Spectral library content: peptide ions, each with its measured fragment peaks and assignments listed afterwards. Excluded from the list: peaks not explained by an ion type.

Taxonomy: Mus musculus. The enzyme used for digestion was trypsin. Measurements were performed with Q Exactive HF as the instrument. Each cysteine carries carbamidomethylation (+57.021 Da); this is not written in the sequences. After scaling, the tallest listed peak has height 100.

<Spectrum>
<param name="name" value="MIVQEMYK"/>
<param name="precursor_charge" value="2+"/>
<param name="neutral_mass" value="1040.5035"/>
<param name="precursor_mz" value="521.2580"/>
<mz>101.071 102.055 104.053 129.102 130.086 136.075 147.112 217.137 245.131 310.177 357.176 389.148 441.215 488.214 552.209 552.253 570.259 680.304 681.291 698.317 797.386 910.471</mz>
<intensity>3 2 26 16 7 17 14 100 20 8 15 2 12 6 2 2 12 2 7 11 55 13</intensity>
<assignment>"imm(Q)" "imm(E)" "imm(M)" "y1-H2O" "y1-NH3" "imm(Y)" "y1" "a2" "b2" "y2" "internal VQE" "internal QEM" "y3" "internal VQEM" "internal QEMY" "y4-H2O" "y4" "y5-H2O" "y5-NH3" "y5" "y6" "y7"</assignment>
</Spectrum>
Confidence: confident